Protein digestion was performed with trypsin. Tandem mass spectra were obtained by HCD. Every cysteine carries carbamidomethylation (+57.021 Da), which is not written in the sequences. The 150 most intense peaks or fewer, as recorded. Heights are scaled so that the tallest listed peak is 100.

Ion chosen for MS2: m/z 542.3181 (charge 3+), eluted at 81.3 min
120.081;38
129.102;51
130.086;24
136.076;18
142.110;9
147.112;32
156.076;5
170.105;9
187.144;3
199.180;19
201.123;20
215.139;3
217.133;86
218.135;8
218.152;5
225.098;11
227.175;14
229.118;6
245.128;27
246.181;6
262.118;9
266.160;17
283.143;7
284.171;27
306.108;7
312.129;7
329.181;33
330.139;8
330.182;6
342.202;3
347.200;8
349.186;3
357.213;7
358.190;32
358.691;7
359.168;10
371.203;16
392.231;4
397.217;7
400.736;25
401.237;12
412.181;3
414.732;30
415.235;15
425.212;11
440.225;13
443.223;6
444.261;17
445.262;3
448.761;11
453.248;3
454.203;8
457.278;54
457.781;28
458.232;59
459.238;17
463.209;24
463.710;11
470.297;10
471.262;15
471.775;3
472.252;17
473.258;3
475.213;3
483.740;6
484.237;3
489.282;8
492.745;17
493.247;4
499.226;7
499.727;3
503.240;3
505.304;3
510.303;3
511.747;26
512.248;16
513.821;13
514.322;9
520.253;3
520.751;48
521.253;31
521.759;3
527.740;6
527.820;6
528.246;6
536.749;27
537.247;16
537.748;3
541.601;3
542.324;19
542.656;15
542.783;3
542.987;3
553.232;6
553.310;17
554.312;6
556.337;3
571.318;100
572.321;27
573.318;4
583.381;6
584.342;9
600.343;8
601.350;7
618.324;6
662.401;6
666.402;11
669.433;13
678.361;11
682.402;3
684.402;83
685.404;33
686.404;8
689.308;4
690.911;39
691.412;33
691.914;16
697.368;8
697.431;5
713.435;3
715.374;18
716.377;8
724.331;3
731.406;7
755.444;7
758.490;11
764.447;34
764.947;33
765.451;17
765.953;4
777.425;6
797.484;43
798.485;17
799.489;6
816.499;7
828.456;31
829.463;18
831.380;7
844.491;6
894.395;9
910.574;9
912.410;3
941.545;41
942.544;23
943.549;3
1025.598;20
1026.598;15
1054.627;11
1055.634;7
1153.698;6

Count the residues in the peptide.
Peptide length = 15 residues.

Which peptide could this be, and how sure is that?
#1 PFGGLKDILILSSHK | confident, 99%

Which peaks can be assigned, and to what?
y1 = 147.112, y2 = 284.171, y3 = 371.203, y4 = 458.232, y5 = 571.318, y6 = 684.402, y7 = 797.484, y8 = 910.574, y9 = 1025.598, y10 = 1153.698, y12^2+ = 662.401, y13^2+ = 690.911, y14^2+ = 764.447, b2 = 245.128, b4 = 359.168, b5 = 472.252, b6 = 600.343, b7 = 715.374, b7^2+ = 358.190, b8 = 828.456, b8^2+ = 414.732, b9 = 941.545, b10 = 1054.627, b10^2+ = 527.820, y1-H2O = 129.102, y1-NH3 = 130.086, y2-H2O = 266.160, y4-H2O = 440.225, y5-H2O = 553.310, y13-NH3^2+ = 682.402, y14-H2O^2+ = 755.444, b7-H2O = 697.368, b7-H2O^2+ = 349.186, b14-NH3^2+ = 731.406, a2 = 217.133, a5 = 444.261, int(IL-CO) = 199.180, int(LS) = 201.123, int(SH) = 225.098, int(IL) = 227.175, int(DI) = 229.118, int(FGG) = 262.118, int(SSH) = 312.129, int(DIL) = 342.202, int(LKD) = 357.213, int(ILSS) = 401.237, int(LSSH) = 425.212, int(LKDI) = 470.297, Imm-F = 120.081, a2 iso1 = 218.135, b7^2+ iso1 = 358.691, b8^2+ iso1 = 415.235, a5 iso1 = 445.262, y4 iso1 = 459.238, b5 iso1 = 473.258, y5-H2O iso1 = 554.312, y5 iso1 = 572.321, y6 iso1 = 685.404, y6 iso2 = 686.404, y13^2+ iso1 = 691.412, y13^2+ iso2 = 691.914, b7 iso1 = 716.377, y14^2+ iso1 = 764.947, y14^2+ iso2 = 765.451, y14^2+ iso3 = 765.953, y7 iso1 = 798.485, y7 iso2 = 799.489, b8 iso1 = 829.463, b9 iso1 = 942.544, b9 iso2 = 943.549, y9 iso1 = 1026.598, b10 iso1 = 1055.634

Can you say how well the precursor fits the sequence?
m/z (calc) = 542.3189; error = -1.4 ppm.

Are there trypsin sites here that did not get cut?
1; cleavage was missed after K6.

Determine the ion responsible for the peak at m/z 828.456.
m/z 828.456 represents b8, namely the first 8 residues (PFGGLKDI), charge 1+.